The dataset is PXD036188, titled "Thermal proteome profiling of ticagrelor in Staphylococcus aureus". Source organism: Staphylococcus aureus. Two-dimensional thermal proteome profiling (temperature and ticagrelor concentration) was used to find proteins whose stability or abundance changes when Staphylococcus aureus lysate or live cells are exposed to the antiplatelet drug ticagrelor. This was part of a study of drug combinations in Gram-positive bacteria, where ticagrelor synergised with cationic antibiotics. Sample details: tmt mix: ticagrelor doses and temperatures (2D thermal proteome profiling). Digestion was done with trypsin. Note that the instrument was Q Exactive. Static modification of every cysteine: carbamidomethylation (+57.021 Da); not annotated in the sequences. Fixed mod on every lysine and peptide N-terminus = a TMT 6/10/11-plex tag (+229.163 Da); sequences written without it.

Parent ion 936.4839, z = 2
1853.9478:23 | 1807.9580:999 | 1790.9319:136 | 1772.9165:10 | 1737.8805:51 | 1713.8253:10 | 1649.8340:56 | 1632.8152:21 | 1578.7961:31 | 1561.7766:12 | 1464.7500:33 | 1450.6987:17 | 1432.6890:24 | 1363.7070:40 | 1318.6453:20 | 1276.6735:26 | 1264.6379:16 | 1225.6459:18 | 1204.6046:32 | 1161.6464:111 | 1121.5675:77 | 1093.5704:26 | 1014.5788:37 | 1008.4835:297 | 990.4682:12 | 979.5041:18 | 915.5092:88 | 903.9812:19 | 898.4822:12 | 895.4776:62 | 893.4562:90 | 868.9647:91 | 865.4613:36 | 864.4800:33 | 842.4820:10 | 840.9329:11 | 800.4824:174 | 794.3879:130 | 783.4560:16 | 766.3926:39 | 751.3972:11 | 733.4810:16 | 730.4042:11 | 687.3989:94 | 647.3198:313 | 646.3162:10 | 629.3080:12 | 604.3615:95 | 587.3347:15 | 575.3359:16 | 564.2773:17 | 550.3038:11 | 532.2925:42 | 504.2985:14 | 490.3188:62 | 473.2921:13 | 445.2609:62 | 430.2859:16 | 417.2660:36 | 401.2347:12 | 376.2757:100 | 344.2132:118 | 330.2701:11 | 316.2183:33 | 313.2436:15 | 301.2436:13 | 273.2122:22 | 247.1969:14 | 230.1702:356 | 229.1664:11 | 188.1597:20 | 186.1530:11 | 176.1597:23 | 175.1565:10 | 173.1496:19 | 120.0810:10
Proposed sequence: NTSDFVDLM[Oxidation]NNK, probability 0.99
Modifications: oxidation on M9
Monoisotopic mass: 1870.9501 Da
Precursor mass error: +1.7 ppm
Bond coverage: 11 of 11
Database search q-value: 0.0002
Order not shown by the fragments: none
Marked peaks: 120.0810 [F immonium] | 230.1702 [cleaved tag] | 316.2183 [a1] | 344.2132 [b1] | 376.2757 [y1] | 417.2660 [a2] | 445.2609 [b2] | 473.2921 [y2-NH3] | 490.3188 [y2] | 504.2985 [a3] | 532.2925 [b3] | 587.3347 [y3-NH3] | 604.3615 [y3] | 629.3080 [b4-H2O] | 647.3198 [b4] | 687.3989 [y4-CH4SO] | 751.3972 [y4] | 766.3926 [a5] | 794.3879 [b5] | 800.4824 [y5-CH4SO] | 864.4800 [y5] | 865.4613 [a6] | 893.4562 [b6] | 915.5092 [y6-CH4SO] | 979.5041 [y6] | 990.4682 [b7-H2O] | 1008.4835 [b7] | 1014.5788 [y7-CH4SO] | 1093.5704 [a8] | 1121.5675 [b8] | 1161.6464 [y8-CH4SO] | 1204.6046 [b9-CH4SO] | 1225.6459 [y8] | 1276.6735 [y9-CH4SO] | 1318.6453 [b10-CH4SO] | 1363.7070 [y10-CH4SO] | 1432.6890 [b11-CH4SO] | 1464.7500 [y11-CH4SO]